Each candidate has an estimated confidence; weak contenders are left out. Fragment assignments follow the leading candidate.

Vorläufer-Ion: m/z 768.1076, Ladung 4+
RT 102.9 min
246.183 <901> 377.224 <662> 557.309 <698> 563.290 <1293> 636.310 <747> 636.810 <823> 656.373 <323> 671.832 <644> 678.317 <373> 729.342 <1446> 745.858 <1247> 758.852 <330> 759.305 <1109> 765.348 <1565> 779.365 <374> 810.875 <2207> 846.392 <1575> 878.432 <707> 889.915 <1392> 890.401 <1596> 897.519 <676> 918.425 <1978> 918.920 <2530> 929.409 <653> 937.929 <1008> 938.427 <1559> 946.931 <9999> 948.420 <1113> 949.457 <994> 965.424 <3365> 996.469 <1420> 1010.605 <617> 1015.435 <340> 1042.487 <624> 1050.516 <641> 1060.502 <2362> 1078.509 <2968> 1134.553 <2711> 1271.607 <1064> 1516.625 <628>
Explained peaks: 246.183 (y2), 377.224 (y3), 563.290 (b6), 636.310 (y12++), 636.810 (y12++ M+1), 671.832 (y13++), 678.317 (y6), 729.342 (y14++), 765.348 (y7), 779.365 (b8), 810.875 (y15++), 846.392 (y16++), 878.432 (y8), 889.915 (y17++), 890.401 (b9-H2O), 918.425 (y18++), 918.920 (y18++ M+1), 937.929 (y19-H2O++), 938.427 (y19-NH3++), 946.931 (y19++), 965.424 (b10), 996.469 (y20++), 1050.516 (a11), 1060.502 (b11-H2O), 1078.509 (b11), 1134.553 (y11), 1271.607 (y12)
Best hit: LGSGFTTDEGLVGGSAYDAHGQAISDADMVK (99%)
Modifications: none | Chemical formula: C130H201N35O49S | Precursor error: -0.7 ppm | Explained intensity: 84% | Bond coverage: 18 of 30 | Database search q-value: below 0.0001 | Measured neutral mass: 3068.401 Da
Likely interfering peptide: LPEDAIQLVPVADR, 2+, precursor 768.42. Ions: 557.309 (y5), 656.373 (y6), 897.519 (y8), 1010.605 (y9)

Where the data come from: Protease: trypsin. The data come from Q Exactive.